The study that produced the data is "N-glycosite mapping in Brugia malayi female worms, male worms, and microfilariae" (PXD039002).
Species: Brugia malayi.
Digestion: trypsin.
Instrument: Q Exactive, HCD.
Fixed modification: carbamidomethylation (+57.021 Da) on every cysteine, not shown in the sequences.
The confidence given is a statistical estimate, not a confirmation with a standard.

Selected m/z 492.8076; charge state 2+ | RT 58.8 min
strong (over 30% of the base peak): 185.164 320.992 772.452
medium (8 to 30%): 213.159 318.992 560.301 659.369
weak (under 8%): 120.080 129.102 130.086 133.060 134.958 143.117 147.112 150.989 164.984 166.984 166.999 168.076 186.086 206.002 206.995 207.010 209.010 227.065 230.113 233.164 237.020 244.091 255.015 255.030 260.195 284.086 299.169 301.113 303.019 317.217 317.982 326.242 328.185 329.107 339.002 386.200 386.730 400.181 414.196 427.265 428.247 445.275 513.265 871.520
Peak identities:
147.112 → y1+ +K
260.195 → y2+ +I
317.217 → y3+ +G
445.275 → y4+ +Q
560.301 → y5+ +D
659.369 → y6+ +V
772.452 → y7+ +L
386.730 → y7++
871.520 → y8+ +V
213.159 → b2+ +LV
326.242 → b3+ +L
129.102 → y1-H2O+
130.086 → y1-NH3+
427.265 → y4-H2O+
428.247 → y4-NH3+
185.164 → a2+
186.086 → internal-QG
244.091 → internal-DQ
299.169 → internal-QGI
301.113 → internal-DQG
328.185 → internal-LVD
400.181 → internal-VDQG
414.196 → internal-DQGI
Candidate peptides:
1. LVLVDQGIK (99%)
Molecular formula: C45H81N11O13
Calculated monoisotopic mass: 983.6015 Da
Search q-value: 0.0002